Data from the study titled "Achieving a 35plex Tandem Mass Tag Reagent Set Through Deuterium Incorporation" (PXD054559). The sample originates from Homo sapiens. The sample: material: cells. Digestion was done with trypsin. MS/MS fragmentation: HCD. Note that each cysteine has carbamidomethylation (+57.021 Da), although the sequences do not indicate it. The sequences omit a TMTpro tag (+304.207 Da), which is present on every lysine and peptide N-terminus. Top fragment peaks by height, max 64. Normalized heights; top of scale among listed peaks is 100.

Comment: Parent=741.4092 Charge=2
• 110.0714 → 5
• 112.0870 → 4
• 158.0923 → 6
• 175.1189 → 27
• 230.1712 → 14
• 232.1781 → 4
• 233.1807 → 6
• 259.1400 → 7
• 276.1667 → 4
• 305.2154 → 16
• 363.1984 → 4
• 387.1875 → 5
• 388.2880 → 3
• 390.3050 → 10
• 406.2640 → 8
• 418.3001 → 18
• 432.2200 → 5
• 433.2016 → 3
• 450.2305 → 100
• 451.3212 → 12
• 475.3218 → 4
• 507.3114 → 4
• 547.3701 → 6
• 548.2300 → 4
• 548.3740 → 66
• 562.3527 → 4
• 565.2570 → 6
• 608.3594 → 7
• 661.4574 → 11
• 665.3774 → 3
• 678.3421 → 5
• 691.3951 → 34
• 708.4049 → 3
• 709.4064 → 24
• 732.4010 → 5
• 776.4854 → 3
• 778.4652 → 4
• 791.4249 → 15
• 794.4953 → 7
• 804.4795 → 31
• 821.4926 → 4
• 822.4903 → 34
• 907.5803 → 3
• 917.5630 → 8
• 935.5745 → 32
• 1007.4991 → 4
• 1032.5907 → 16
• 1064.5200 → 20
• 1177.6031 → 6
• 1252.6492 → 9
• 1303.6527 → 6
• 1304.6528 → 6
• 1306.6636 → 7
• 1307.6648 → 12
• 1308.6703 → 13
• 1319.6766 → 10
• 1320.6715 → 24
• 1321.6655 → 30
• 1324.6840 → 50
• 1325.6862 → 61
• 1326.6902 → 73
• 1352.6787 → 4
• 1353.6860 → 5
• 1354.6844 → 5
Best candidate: LGSEIIDSSTR
Assignment confidence: 0.99
Calculated monoisotopic mass: 1480.8058 Da
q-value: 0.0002
From protein: Dual serine/threonine and tyrosine protein kinase (DSTYK, Q6XUX3)
Measured neutral mass: 1480.804 Da
Residues whose order the peaks leave open: none
Fragment ions: 175.1189 (y1 +R) | 276.1667 (y2 +T) | 363.1984 (y3 +S) | 450.2305 (y4 +S) | 565.2570 (y5 +D) | 678.3421 (y6 +I) | 791.4249 (y7 +I) | 1007.4991 (y9 +SE) | 1064.5200 (y10 +G) | 418.3001 (b1 +L) | 475.3218 (b2 +G) | 562.3527 (b3 +S) | 691.3951 (b4 +E) | 804.4795 (b5 +I) | 917.5630 (b6 +I) | 1032.5907 (b7 +D) | 158.0923 (y1-NH3) | 259.1400 (y2-NH3) | 432.2200 (y4-H2O) | 433.2016 (y4-NH3) | 548.2300 (y5-NH3) | 390.3050 (a1) | 776.4854 (a5) | 732.4010 (parent-H2O++) | 387.1875 (internal GSEI) | 112.0870 (Imm-R-NH3) | 305.2154 (intact tag)